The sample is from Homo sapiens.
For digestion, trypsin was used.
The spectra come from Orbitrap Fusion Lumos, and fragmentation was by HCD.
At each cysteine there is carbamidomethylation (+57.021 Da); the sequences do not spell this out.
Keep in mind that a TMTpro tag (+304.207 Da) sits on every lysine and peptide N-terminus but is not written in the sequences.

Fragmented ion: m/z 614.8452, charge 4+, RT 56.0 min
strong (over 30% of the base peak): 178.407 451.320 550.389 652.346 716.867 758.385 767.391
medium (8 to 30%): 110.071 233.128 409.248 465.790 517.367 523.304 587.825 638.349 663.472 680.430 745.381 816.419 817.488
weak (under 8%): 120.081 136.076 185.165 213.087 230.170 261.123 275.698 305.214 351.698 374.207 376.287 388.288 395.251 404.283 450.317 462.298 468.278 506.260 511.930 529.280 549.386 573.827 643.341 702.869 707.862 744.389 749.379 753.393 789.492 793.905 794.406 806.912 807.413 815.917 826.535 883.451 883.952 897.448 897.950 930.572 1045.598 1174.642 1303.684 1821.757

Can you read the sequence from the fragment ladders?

A precursor at m/z 614.8452 with charge 4+ means a neutral mass of 2455.352 Da.

y ladder, starting at 19.018 for water plus a proton, read from the C-terminus:
y1 451.320: +432.302 = K(+304.21)
y2 550.389: +99.069 = V
y3 663.472: +113.083 = L/I
y4 826.535: +163.063 = Y
Final y -> MH+: 1629.82 = a stretch that the mass alone does not identify

Start at 1.007 (a proton) and follow the b series from the N-terminus:
b1 404.283: +403.276 = V with the terminal +304.21
b2 517.367: +113.084 = L/I
b3 680.430: +163.063 = Y
b4 817.488: +137.058 = H
b5 930.572: +113.084 = L/I
b6 1045.598: +115.026 = D
b7 1174.642: +129.044 = E
b8 1303.684: +129.042 = E

From b 1303.684, y 826.535 and the neutral mass: 327.15 = a stretch that the mass alone does not identify

So far the sequence reads VLYHLDEE(327.15 Da)YLVK, with masses in place of the unread parts. L stands for leucine or isoleucine, which have the same mass.

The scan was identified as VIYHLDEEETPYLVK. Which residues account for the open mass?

327.15 = ETP (calculated 327.143)
The peptide's calculated mass is 2455.350 Da.

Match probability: 99%
Annotation:
110.071,imm(H)
136.076,imm(Y)
233.128,internal PY-CO
261.123,internal PY
275.698,y2^2
305.214,cleaved tag
374.207,internal PYL
376.287,a1
404.283,b1
409.248,b4^2
451.320,y1
462.298,y5^2
465.790,b5^2
517.367,b2
523.304,b6^2
550.389,y2
587.825,b7^2
643.341,b8-H2O^2
652.346,b8^2
663.472,y3
680.430,b3
707.862,b9-H2O^2
716.867,b9^2
758.385,b10-H2O^2
767.391,b10^2
789.492,a4
806.912,b11-H2O^2
807.413,b11-H2O^2+i
815.917,b11^2
816.419,b11^2+i
817.488,b4
826.535,y4
897.448,b12^2
897.950,b12^2+i
930.572,b5
1045.598,b6
1174.642,b7
1303.684,b8